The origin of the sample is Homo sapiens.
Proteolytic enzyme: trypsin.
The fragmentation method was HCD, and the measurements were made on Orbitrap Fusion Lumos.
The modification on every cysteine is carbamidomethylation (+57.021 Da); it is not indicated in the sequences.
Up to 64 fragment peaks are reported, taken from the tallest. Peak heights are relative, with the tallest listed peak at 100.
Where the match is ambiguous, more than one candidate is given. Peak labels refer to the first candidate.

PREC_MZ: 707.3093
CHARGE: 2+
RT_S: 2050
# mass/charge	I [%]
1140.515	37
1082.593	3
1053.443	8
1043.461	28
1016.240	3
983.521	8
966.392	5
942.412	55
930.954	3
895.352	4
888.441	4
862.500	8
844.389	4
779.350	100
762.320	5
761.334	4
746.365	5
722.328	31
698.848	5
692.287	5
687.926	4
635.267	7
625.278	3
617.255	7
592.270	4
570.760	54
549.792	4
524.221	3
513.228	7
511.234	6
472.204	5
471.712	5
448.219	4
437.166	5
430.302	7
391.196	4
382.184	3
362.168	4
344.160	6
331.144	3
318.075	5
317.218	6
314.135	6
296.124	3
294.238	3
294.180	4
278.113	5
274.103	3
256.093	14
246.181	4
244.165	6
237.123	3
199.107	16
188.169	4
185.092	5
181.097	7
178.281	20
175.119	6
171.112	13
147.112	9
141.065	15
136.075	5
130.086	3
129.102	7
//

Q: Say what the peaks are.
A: y1+ = 147.11 | y2+ = 294.18 | y4+ = 511.23 | y5+ = 625.28 | y6+ = 722.33 | y7+ = 779.35 | y8+ = 942.41 | y8++ = 471.71 | y9+ = 1043.46 | y10+ = 1140.52 | y10++ = 570.76 | b3+ = 274.10 | b5+ = 472.20 | b6+ = 635.27 | b7+ = 692.29 | y1-H2O+ = 129.10 | y1-NH3+ = 130.09 | y7-NH3+ = 762.32 | y9-H2O++ = 513.23 | b2-H2O+ = 141.07 | b3-H2O+ = 256.09 | b6-H2O+ = 617.26 | int PT-CO = 171.11 | int PT-H2O = 181.10 | int PT = 199.11 | int TDP-H2O = 296.12 | int TDP = 314.14 | int PTY-H2O = 344.16 | int PTY = 362.17 | Y immonium = 136.08

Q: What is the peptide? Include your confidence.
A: GTDPTYGPNGCFK
Estimated probability: 0.99

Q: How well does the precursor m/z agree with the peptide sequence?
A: Calculation gives m/z 707.3088, hence an error of +0.7 ppm.

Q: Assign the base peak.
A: It is y7+ at m/z 779.350: the last 7 residues (GPNGCFK), charge 1+.

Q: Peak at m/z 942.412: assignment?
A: It is y8+ at m/z 942.412: the last 8 residues (YGPNGCFK), charge 1+.